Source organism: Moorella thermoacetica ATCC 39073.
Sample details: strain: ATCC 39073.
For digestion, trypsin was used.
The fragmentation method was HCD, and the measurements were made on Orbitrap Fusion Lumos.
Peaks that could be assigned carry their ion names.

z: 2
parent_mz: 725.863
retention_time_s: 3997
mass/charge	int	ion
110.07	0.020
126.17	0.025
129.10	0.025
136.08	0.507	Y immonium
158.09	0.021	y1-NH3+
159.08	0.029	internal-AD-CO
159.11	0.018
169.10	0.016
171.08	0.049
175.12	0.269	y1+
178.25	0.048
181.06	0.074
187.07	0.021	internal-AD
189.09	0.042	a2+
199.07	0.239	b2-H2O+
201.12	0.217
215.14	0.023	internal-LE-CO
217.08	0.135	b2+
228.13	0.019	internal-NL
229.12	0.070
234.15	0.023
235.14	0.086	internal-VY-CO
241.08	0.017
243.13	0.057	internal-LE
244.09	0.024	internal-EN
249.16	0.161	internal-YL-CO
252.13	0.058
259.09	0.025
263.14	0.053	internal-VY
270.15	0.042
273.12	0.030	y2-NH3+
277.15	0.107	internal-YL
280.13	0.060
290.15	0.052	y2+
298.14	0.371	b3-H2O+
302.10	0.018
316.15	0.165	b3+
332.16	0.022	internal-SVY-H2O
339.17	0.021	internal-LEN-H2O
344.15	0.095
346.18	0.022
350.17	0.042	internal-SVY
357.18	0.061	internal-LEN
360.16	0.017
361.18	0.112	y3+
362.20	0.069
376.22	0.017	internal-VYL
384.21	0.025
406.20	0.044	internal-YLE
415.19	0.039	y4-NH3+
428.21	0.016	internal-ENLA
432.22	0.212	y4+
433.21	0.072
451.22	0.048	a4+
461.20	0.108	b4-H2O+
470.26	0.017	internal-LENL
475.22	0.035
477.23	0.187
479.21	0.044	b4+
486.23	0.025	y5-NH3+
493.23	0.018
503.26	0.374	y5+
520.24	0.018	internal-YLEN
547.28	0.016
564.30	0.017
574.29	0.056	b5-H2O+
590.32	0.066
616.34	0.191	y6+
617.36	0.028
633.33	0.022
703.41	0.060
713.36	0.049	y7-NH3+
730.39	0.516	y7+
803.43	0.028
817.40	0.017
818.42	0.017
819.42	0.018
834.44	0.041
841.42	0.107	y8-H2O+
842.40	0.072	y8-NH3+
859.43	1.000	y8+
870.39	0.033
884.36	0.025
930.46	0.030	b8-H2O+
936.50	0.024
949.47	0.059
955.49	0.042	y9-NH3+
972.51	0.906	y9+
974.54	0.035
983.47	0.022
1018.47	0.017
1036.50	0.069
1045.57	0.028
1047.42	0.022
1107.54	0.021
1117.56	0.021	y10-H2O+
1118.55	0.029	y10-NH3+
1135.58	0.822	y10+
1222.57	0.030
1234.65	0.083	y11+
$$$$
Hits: {"ESVYLENLAAADR": "confident, 99%"}
Calculated monoisotopic mass: 1449.7100 Da
Explained intensity: 79%
Bond coverage: 11 of 12
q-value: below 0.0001
Likely interfering peptide: DLDASDMLIDGASK (2+, m/z 725.84): b2+ = 229.12, y2+ = 234.15, b3+ = 344.15, y4+ = 362.20, y5+ = 477.23, y6+ = 590.32, y8+ = 834.44, y9+ = 949.47, y10+ = 1036.50, y11+ = 1107.54, y12+ = 1222.57